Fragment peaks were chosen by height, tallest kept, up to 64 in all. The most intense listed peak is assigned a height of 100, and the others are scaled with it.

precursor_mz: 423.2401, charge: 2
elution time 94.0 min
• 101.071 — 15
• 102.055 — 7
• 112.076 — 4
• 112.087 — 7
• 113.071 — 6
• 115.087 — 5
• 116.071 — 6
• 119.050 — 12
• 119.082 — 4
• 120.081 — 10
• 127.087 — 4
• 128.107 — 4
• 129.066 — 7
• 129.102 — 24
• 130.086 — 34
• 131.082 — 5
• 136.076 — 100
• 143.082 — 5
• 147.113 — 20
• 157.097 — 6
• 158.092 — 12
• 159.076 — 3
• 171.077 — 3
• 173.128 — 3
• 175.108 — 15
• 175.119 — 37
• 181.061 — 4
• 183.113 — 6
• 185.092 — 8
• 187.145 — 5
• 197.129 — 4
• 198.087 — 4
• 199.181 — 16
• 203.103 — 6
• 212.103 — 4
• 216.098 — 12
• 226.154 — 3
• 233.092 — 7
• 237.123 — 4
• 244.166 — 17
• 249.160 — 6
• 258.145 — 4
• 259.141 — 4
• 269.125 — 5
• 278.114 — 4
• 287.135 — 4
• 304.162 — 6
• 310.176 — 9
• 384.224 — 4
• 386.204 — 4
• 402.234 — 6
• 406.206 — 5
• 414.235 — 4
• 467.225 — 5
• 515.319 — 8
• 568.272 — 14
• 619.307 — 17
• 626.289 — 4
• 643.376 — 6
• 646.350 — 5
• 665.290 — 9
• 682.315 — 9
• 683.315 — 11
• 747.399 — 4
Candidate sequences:
#1 TTQLGTPK	0.99
Mods: none | Monoisotopic mass: 844.4654 Da | Error: +0.3 ppm | Cleavages seen: 5 of 7 | Protein match: BMA-ILE-1 (bma-ile-1, A0A0I9N661) | Position in protein: 452-459 | Observed mass: 844.466 Da | Order not fixed by the main ion series: G5-T6
Identified fragments: y1 147.113, y2 244.166, y4 402.234, y5 515.319, y6 643.376, b2 203.103, y1-H2O 129.102, y1-NH3 130.086, y2-H2O 226.154, y4-H2O 384.224, y5-H2O++ 249.160, b2-H2O 185.092, a2 175.108, prec-H2O++ 414.235, imm Q 101.071

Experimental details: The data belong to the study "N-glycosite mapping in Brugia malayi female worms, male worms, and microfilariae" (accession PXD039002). The biological material was derived from Brugia malayi. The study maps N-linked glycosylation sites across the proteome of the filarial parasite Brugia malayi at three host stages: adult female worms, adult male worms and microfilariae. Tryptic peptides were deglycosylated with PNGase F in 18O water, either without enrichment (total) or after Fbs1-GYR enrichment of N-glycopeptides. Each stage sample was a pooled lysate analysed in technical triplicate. Experimental condition: material: whole worms; time: adult male; treatment: PNGase F deglycosylation in 18O water; extract: total tryptic peptides (no enrichment). enzyme=trypsin. The experiment used Q Exactive as its mass spectrometer.